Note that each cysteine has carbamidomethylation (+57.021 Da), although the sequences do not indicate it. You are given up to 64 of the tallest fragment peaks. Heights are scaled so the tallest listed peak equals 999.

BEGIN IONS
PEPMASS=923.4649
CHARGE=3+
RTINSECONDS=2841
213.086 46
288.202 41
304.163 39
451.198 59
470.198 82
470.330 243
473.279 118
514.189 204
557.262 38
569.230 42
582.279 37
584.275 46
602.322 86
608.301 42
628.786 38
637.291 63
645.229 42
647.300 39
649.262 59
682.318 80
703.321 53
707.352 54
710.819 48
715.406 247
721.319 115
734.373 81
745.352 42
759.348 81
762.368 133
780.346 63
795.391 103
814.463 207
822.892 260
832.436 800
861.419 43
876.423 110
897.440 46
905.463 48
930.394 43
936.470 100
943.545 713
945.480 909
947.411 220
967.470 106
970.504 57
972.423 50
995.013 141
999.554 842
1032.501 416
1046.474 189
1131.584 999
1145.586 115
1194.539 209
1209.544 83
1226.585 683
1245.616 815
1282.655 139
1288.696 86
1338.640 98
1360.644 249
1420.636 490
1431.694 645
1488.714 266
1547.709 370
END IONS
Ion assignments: 304.163 = b3+; 451.198 = b4+; 470.330 = y4+; 649.262 = b6-H2O+; 734.373 = y15++; 780.346 = b7+; 832.436 = y17++; 861.419 = b8-H2O+; 936.470 = y19-H2O++; 943.545 = y9+; 945.480 = y19++; 995.013 = y20++; 1145.586 = y11+; 1282.655 = y12+
Top candidate: FGVM(ox)DTIVPEPVGGAHSDPASAFPLIK (very likely, 90%)
Formula: C126H194N30O38S; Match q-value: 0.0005; Order taken from the database: F1-V3, D5-I7, P9-E10, P11-V12, G13-A15, S17-D18, P19-F23, P24-K27
Likely also present: VTPDWDMGQVLEGQLR [z=2] - 473.279 = y4+; 602.322 = y5+; 715.406 = y6+; 814.463 = y7+; 1245.616 = y11+; 1431.694 = y12+

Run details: Sample species: Polytomella sp. SAG 198.80. Sample details: strain: SAG 198.80; material: cells; medium: HAP medium with acetate (1 gC/L); time: exponential growth phase. The enzyme used for digestion was trypsin. MS/MS acquired on Q Exactive HF.